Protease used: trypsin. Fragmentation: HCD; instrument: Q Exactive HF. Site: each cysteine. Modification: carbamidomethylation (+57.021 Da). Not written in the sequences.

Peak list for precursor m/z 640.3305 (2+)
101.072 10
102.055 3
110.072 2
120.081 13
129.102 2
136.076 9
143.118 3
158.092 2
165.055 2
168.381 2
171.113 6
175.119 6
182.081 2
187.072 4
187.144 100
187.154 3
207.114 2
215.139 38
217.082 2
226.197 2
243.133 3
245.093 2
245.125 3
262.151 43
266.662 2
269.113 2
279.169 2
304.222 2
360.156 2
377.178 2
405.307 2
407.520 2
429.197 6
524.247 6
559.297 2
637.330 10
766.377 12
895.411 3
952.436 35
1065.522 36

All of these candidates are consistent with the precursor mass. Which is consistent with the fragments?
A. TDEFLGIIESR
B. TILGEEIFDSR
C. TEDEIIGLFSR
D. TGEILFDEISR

B: TILGEEIFDSR. Count the b and y ions that match: 3 for A, 10 for B, 2 for C and 3 for D.

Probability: 0.99
Peak identities: 102.055 (imm E), 120.081 (imm F), 143.118 (int. LG-CO), 158.092 (y1-NH3), 171.113 (int. LG), 175.119 (y1), 187.072 (int. GE), 187.144 (a2), 215.139 (b2), 243.133 (int. EI), 245.125 (y2-NH3), 262.151 (y2), 377.178 (y3), 429.197 (int. LGEE), 524.247 (y4), 637.330 (y5), 766.377 (y6), 895.411 (y7), 952.436 (y8), 1065.522 (y9)